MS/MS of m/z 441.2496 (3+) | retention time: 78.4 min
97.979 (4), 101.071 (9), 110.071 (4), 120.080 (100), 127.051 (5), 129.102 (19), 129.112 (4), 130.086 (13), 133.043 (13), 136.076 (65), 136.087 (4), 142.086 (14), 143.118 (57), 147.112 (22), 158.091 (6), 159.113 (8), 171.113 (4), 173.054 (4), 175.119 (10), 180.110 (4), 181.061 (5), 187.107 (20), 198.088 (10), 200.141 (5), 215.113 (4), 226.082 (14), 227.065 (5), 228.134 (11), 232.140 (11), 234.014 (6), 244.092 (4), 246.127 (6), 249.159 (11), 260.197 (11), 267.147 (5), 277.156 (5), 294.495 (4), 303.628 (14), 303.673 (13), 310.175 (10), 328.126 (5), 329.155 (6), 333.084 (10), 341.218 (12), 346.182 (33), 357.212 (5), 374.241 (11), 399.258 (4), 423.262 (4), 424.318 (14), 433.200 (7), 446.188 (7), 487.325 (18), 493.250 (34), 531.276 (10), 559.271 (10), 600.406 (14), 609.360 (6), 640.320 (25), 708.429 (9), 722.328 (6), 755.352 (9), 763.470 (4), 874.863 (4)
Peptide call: K(+58.01)SDGIYIINLK (0.75)
Ions assigned:
129.10  y1-18
130.09  y1-17
136.08  Y immonium
147.11  y1
159.11  a1
260.20  y2
341.22  int IIN
357.21  y3-17
374.24  y3
446.19  b4
487.33  y4
531.28  a5
559.27  b5
600.41  y5
722.33  b6
763.47  y6

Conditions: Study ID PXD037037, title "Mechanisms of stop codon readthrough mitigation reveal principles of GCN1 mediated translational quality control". Organisms in this study: Caenorhabditis elegans and Homo sapiens. The digesting enzyme was trypsin. Peptides were fragmented with HCD and the spectra were recorded on Q Exactive HF.